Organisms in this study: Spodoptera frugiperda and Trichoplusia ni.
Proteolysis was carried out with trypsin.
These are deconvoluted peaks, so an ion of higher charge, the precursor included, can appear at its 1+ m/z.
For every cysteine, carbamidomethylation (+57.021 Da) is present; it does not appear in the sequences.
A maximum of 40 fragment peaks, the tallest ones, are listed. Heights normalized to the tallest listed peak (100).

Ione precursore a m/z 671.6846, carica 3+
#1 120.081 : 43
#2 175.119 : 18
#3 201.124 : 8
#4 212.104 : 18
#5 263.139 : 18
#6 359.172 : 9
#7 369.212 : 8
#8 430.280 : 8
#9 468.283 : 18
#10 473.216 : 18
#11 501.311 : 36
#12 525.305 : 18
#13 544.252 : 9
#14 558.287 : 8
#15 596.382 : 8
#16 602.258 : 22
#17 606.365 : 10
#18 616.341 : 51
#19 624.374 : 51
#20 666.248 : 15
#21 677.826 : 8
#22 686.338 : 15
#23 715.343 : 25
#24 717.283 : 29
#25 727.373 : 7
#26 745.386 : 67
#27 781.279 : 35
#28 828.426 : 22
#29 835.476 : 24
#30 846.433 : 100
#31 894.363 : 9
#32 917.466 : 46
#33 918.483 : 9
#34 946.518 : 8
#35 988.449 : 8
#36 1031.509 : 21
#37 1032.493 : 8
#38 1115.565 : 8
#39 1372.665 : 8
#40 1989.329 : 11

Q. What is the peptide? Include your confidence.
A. APTVVGVPNFNATEDAAALR (0.99)

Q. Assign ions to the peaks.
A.
y1	175.119
y4	430.280
y5	501.311
y6	616.341
y7	745.386
y8	846.433
y9	917.466
y10	1031.509
b4	369.212
b5	468.283
b6	525.305
b7	624.374
b9	835.476
y7-H2O	727.373
y8-H2O	828.426
y13-NH3	1372.665
y13-H2O++	686.338
b7-H2O	606.365
a7	596.382
int TV	201.124
int PN	212.104
int PNF	359.172
int PNFN	473.216
int PNFNA	544.252
Imm-F	120.081

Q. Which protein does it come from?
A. Annexin (LOC113501989, A0A7E5WFF1, Trichoplusia ni), residues 6 to 25.

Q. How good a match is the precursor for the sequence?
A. Theory gives m/z 671.6848; the error is then -0.4 ppm.

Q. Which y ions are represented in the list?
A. y1, y4, y5, y6, y7, y8, y9 and y10.

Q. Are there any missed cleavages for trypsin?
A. Zero.